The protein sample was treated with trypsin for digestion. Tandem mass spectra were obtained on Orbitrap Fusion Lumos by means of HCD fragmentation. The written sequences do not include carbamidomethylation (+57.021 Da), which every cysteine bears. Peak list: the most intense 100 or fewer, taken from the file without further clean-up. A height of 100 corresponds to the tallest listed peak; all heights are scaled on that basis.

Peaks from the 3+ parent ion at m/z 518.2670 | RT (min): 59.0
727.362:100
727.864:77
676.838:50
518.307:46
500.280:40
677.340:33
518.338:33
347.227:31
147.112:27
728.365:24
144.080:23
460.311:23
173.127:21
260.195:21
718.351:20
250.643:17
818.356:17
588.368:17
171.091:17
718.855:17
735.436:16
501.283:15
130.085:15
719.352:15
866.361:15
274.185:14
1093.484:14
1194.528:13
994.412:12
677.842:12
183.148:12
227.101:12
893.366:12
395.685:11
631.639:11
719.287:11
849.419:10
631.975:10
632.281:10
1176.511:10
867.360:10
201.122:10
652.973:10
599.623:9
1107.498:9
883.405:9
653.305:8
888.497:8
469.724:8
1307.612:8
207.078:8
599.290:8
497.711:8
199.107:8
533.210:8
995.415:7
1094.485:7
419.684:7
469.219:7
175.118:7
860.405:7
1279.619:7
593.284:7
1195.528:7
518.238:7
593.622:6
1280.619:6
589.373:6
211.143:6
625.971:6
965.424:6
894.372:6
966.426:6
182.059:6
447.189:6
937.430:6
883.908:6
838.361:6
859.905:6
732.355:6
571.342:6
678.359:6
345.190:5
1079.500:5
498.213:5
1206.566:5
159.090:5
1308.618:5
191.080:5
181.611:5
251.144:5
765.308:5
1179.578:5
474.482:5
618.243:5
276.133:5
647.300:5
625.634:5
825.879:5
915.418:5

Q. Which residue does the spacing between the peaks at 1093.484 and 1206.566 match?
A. A difference of 113.082 is observed; it matches leucine or isoleucine (L/I), residue mass 113.084.

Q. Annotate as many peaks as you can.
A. 130.085: y1-NH3 | 147.112: y1 | 159.090: immonium W | 173.127: a2 | 201.122: b2 | 260.195: y2 | 276.133: internal-FQ | 347.227: y3 | 460.311: y4 | 533.210: internal-TCRD | 571.342: y5-NH3 | 588.368: y5 | 589.373: y5 iso1 | 618.243: internal-CRDW | 632.281: b5 | 647.300: b10²⁺ | 676.838: y10²⁺ | 677.340: y10²⁺ iso1 | 677.842: y10²⁺ iso2 | 718.351: y11-H2O²⁺ | 718.855: y11-H2O²⁺ iso1 | 719.352: y11-H2O²⁺ iso2 | 727.362: y11²⁺ | 727.864: y11²⁺ iso1 | 728.365: y11²⁺ iso2 | 735.436: y6 | 818.356: b6 | 937.430: a7 | 965.424: b7 | 966.426: b7 iso1 | 1093.484: b8 | 1094.485: b8 iso1 | 1206.566: b9

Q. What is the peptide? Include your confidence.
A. VTCRDWFQLSLK, very high

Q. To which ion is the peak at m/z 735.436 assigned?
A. Identity of m/z 735.436: y6 - the last 6 residues (FQLSLK), charge 1+.

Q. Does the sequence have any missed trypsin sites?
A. Number missed: 1, directly after R4.

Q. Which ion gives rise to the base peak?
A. m/z 727.362 is assigned as y11²⁺, that is, the last 11 residues (TCRDWFQLSLK), charge 2+.

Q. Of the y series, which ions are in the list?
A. y1, y2, y3, y4, y5, y6, y10 and y11.